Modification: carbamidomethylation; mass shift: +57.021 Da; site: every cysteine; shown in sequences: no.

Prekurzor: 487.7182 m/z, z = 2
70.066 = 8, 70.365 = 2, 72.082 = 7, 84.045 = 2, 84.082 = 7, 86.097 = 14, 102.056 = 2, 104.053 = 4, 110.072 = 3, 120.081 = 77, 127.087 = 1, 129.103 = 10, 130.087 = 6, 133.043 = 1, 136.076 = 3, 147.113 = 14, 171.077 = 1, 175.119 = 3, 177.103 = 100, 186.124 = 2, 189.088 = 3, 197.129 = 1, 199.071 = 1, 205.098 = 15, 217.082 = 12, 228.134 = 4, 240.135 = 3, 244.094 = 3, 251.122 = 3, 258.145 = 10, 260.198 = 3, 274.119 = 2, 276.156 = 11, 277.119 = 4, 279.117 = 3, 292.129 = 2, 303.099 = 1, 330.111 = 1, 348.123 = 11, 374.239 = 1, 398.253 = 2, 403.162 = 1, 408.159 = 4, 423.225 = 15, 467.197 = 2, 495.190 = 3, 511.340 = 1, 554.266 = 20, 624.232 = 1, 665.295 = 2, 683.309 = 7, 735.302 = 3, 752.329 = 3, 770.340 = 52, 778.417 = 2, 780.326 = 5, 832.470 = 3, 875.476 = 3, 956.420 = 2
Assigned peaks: a2 (177.103); imm. F (120.081); y6 (770.340); y4 (554.266); b2 (205.098); y3 (423.225); y1 (147.113); int SE (217.082); int SEM (348.123); y2 (276.156); y2-H2O (258.145); y1-H2O (129.103); y5 (683.309); imm. K-NH3 (84.082); y1-NH3 (130.087); imm. M (104.053); int FE (277.119); int EMF (408.159); y6-H2O (752.329); int MF (279.117); int MF-CO (251.122); int SE-CO (189.088); int FSEM (495.190); imm. E (102.056); y5-H2O (665.295); imm. E-H2O (84.045); b3 (292.129); b3-H2O (274.119); int SE-H2O (199.071); int SEM-H2O (330.111); b4-H2O (403.162)
Putative peptide: GFSEMFEK
P(correct): 0.99
PTMs: none | Elemental formula: C44H63N9O14S | Calculated mass: 973.4215 Da | Share of listed intensity explained: 83% | Bond coverage: 6 of 7 | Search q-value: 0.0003 | Neutral mass: 973.422 Da | Residues whose order the peaks leave open: G1-F2

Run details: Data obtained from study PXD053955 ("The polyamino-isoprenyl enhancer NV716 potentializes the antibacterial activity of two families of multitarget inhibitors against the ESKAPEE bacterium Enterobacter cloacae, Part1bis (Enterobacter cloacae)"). The sample under study is from Enterobacter cloacae. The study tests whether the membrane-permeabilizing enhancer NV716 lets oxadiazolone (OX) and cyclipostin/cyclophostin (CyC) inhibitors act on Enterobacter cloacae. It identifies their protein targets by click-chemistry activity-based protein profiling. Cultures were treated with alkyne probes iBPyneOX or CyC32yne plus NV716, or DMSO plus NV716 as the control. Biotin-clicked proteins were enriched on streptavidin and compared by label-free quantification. Cleaved with trypsin. Acquisition instrument: Q Exactive Plus. The software merged each recognised isotope cluster into one peak at charge 1.